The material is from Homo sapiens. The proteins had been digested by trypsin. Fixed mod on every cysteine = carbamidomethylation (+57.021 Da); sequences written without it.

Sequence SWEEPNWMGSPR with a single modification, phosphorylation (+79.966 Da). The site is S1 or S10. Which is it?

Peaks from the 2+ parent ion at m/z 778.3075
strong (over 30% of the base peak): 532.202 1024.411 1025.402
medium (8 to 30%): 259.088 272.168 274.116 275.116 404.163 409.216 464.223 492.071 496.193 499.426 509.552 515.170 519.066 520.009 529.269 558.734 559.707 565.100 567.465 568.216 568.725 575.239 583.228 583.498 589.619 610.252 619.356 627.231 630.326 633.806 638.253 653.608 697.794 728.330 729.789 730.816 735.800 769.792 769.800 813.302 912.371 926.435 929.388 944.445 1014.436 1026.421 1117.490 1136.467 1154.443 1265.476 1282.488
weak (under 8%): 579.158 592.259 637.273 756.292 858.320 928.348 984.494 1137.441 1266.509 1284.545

Ion(s) b4 at 532.202, y5 at 627.231 and y8 at 1024.411: match for S10, no match for S1. S10 is the site: SWEEPNWMGS(ph)PR.

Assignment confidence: 0.99
Interpreted peaks: 272.17 is y2, 274.12 is b2, 496.19 is y4, 532.20 is b4, 568.22 is y9-H2O²⁺, 568.73 is y9-NH3²⁺, 627.23 is y5, 769.79 is parent-NH3²⁺, 813.30 is y6, 926.44 is y8-H3PO4, 929.39 is b7, 1024.41 is y8, 1265.48 is y10-NH3, 1282.49 is y10